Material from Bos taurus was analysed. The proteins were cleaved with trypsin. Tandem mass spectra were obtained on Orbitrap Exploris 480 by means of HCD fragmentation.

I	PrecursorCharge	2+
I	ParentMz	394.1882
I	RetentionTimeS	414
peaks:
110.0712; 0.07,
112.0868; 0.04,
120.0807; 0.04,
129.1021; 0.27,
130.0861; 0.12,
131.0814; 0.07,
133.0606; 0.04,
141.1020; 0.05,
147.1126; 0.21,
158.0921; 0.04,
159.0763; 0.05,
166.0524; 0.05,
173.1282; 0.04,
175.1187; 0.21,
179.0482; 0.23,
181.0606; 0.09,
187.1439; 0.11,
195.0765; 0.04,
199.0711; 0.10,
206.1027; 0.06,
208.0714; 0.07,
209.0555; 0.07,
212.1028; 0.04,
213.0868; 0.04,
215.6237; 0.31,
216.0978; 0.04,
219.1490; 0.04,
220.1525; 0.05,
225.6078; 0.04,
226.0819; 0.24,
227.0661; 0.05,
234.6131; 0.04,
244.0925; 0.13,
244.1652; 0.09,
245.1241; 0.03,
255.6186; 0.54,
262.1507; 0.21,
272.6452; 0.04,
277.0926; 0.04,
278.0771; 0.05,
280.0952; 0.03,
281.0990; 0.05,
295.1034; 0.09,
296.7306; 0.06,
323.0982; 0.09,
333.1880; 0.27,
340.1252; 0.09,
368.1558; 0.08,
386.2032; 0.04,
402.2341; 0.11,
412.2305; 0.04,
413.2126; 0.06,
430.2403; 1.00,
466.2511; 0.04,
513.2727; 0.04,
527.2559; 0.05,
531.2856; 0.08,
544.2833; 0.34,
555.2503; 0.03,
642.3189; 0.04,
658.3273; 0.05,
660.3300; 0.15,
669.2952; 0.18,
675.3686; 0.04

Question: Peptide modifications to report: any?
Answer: No modification to report.

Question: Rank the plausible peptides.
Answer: ENNPASR, 0.99

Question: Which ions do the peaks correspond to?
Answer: 112.09 imm R-NH3, 131.08 int(AS-CO), 158.09 y1-NH3, 159.08 int(AS), 175.12 y1, 212.10 int(NP), 215.62 y4++, 216.10 a2, 226.08 b2-H2O, 227.07 b2-NH3, 244.09 b2, 245.12 y2-NH3, 262.15 y2, 272.65 y5++, 333.19 y3, 340.13 b3-H2O, 412.23 y4-H2O, 413.21 y4-NH3, 430.24 y4, 527.26 y5-NH3, 544.28 y5, 658.33 y6